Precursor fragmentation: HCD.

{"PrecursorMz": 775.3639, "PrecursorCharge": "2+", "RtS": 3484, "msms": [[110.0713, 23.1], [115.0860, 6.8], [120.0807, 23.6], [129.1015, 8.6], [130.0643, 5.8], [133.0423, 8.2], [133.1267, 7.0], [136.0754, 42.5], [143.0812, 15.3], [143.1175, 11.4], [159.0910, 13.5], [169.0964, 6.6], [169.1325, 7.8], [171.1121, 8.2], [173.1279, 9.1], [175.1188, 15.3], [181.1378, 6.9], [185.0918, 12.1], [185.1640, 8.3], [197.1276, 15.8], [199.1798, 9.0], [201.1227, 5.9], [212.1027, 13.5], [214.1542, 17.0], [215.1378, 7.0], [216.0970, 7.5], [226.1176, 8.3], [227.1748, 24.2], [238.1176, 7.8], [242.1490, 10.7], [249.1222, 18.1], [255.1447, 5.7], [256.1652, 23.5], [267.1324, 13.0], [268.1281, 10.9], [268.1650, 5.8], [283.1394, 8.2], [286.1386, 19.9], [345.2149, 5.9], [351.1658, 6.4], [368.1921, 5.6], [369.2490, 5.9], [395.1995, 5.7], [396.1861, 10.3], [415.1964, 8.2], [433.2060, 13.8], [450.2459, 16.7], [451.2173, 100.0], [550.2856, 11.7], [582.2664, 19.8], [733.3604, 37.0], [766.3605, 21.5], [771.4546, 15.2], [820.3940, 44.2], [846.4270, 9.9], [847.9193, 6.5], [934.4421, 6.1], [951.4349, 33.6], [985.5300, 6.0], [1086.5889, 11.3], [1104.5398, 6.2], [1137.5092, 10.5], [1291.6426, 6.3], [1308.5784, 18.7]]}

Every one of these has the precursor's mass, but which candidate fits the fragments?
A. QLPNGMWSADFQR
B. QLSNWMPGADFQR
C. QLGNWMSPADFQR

(C)
Matched b and y ions per candidate: 4 for A, 4 for B and 8 for C.

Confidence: 0.99
Fragment assignments: y1+ at 175.1188, y3+ at 450.2459, y6+ at 733.3604, y7+ at 820.3940, y8+ at 951.4349, y9+ at 1137.5092, y11+ at 1308.5784, b2+ at 242.1490, b4-H2O+ at 395.1995, b4-NH3+ at 396.1861, b5-NH3+ at 582.2664, a2+ at 214.1542, precursor-H2O++ at 766.3605, imm(F) at 120.0807, imm(W) at 159.0910